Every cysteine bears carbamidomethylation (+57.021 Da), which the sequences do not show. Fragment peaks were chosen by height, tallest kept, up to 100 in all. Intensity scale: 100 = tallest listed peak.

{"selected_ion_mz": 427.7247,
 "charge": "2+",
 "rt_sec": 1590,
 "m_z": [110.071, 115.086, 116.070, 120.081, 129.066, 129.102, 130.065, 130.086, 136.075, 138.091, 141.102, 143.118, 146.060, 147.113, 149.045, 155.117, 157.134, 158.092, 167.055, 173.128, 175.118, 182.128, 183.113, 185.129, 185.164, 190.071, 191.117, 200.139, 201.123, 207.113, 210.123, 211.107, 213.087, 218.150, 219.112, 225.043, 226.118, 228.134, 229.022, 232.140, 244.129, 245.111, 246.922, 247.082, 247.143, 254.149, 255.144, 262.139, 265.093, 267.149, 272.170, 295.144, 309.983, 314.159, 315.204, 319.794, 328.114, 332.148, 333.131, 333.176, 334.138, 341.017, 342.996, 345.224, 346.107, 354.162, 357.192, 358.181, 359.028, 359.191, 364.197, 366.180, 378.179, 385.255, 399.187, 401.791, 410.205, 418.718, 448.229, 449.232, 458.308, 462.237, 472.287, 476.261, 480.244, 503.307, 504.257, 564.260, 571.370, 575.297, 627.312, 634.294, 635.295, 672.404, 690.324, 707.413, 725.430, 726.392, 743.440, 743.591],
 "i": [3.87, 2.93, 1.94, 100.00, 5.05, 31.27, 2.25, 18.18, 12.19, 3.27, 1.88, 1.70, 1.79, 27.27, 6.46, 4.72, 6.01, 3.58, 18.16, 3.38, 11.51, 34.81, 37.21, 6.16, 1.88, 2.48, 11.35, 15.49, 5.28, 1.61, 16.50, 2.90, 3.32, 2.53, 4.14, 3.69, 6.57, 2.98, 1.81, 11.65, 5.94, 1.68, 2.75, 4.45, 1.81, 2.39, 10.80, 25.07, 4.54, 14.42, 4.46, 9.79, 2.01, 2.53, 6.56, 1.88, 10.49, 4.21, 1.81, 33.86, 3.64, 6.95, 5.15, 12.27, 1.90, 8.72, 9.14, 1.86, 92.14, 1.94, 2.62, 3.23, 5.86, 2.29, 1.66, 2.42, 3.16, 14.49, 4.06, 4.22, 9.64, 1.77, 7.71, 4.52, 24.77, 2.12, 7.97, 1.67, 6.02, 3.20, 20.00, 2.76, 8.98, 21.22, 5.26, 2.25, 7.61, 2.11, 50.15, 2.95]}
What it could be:
1. QVFFADK: 0.99
Elemental formula: C41H59N9O11 | Calculated mass: 853.4334 Da | Error: +1.7 ppm | Share of listed intensity explained: 39% | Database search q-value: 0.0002
Peak labels: 120.08: immonium F, 333.18: y3, 129.10: y1-H2O, 147.11: y1, 262.14: y2, 480.24: y4, 627.31: y5, 130.09: y1-NH3, 210.12: b2-H2O, 200.14: a2, 418.72: precursor-H2O²⁺, 357.19: b3-H2O, 504.26: b4-H2O, 244.13: y2-H2O, 690.32: b6-H2O, 334.14: internal-FAD, 366.18: internal-FFA, 575.30: b5-H2O, 228.13: b2, 211.11: b2-NH3, 314.16: y5²⁺, 462.24: y4-H2O, 245.11: y2-NH3

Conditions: Proteolytic enzyme: trypsin. Peptides were fragmented with HCD and the spectra were recorded on Q Exactive.